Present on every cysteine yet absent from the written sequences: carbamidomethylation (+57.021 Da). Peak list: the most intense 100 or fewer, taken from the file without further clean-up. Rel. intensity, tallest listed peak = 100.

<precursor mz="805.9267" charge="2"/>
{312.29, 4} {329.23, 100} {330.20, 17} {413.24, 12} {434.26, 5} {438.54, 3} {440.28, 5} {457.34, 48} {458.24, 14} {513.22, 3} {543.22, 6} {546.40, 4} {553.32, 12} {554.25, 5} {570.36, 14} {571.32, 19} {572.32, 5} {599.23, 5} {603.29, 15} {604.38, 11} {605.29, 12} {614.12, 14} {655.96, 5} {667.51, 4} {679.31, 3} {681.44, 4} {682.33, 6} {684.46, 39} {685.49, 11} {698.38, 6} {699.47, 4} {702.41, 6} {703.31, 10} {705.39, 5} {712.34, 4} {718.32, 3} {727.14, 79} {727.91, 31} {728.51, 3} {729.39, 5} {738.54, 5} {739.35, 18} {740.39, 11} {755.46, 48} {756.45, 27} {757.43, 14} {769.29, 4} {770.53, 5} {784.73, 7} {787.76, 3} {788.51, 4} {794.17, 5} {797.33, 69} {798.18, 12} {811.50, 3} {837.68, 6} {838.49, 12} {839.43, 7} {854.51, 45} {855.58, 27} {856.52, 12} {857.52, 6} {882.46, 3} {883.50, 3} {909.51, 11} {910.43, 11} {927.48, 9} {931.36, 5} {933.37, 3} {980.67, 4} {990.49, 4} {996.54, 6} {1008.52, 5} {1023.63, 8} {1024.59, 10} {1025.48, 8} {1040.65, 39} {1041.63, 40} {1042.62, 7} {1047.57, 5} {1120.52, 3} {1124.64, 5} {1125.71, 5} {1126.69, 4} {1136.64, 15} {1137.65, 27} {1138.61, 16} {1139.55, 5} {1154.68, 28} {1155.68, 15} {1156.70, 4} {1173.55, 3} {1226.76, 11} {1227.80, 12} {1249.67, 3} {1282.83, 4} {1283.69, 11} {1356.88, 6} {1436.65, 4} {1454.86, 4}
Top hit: GTPEWWVANIKPGR
Chance of being right: 0.99
Molecular formula: C75H111N21O19; Intensity explained: 69%; Bonds covered: 9 of 13; Source protein: Large ribosomal subunit protein uL16 (rplP, U1ETN3); Residues: 88-101; Species: Cutibacterium granulosum; Measured neutral mass: 1609.839 Da
Fragment matches: 312.29 -> y3-NH3 | 329.23 -> y3 | 440.28 -> y4-NH3 | 457.34 -> y4 | 458.24 -> y4 iso1 | 543.22 -> a5 | 553.32 -> b5-H2O | 570.36 -> y5 | 571.32 -> b5 | 572.32 -> b5 iso1 | 614.12 -> y10^2 | 667.51 -> y6-NH3 | 684.46 -> y6 | 685.49 -> y6 iso1 | 727.14 -> y12^2 | 729.39 -> a6 | 738.54 -> y7-NH3 | 739.35 -> b6-H2O | 755.46 -> y7 | 756.45 -> y7 iso1 | 797.33 -> prec-H2O^2 | 838.49 -> b7-H2O | 839.43 -> b7-H2O iso1 | 854.51 -> y8 | 855.58 -> y8 iso1 | 909.51 -> b8-H2O | 927.48 -> b8 | 1024.59 -> b9-NH3 | 1025.48 -> b9-NH3 iso1 | 1040.65 -> y9 | 1041.63 -> b9 | 1042.62 -> b9 iso1 | 1136.64 -> b10-H2O | 1137.65 -> b10-NH3 | 1138.61 -> b10-NH3 iso1 | 1154.68 -> b10 | 1155.68 -> b10 iso1 | 1226.76 -> y10 | 1282.83 -> b11

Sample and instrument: Source species: Cutibacterium granulosum DSM 20700. Enzyme used for proteolysis: trypsin. Fragmentation: CID; instrument: Orbitrap Fusion Lumos. Expect fragment mass errors of up to 0.5 m/z.